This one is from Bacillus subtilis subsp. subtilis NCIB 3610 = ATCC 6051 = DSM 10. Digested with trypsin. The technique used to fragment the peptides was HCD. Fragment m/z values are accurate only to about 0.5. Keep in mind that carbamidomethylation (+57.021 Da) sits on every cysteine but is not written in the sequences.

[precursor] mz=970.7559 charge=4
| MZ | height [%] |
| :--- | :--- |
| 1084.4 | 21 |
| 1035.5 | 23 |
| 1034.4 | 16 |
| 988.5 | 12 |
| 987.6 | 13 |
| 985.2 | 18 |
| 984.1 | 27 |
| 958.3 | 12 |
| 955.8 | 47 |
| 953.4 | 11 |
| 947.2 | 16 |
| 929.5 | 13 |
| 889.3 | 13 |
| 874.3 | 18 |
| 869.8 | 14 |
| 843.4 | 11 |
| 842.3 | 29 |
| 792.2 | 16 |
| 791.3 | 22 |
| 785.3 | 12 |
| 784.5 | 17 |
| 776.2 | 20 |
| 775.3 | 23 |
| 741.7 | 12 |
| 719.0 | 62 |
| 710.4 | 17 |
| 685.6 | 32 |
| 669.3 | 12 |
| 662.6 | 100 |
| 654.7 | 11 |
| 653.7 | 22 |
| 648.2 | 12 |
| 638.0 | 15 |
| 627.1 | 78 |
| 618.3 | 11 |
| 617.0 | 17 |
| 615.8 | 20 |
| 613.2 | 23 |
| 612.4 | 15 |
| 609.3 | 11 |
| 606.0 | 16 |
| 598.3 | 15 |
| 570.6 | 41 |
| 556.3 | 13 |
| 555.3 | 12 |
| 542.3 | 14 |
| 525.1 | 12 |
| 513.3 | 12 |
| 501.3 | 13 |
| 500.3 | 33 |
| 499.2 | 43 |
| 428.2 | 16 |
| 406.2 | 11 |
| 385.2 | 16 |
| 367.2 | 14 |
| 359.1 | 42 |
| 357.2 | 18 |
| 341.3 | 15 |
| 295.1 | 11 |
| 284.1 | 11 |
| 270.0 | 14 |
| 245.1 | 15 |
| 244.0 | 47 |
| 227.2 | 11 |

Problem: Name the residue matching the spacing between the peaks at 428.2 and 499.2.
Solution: Observed difference: 71.0. Matching residue: alanine (A). Residue mass: 71.0.

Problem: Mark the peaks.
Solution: [(244.0, "y2 +PK"), (357.2, "y3 +L"), (428.2, "y4 +A"), (499.2, "y5 +A"), (598.3, "y6 +V"), (784.5, "y7 +W"), (1034.4, "y9 +SY"), (270.0, "b3 +GIV"), (513.3, "b9++"), (570.6, "b10++ +N"), (627.1, "b11++ +L"), (662.6, "b12++ +A"), (719.0, "b13++ +L"), (775.3, "b14++ +L"), (669.3, "b6-H2O"), (929.5, "y8-H2O or y17++"), (984.1, "b18++ or y19-H2O++")]

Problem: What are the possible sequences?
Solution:
#1 GIVWCASHNNLALLMSQAGPSVTIEPVSYWVAALPK: very high, 99%

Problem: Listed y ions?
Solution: y2, y3, y4, y5, y6, y7 and y9.

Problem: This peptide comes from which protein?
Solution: Zinc chaperone YciC (yciC, P94400), residues 291 to 326.

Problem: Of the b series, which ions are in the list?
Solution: b3, b9, b10, b11, b12, b13 and b14.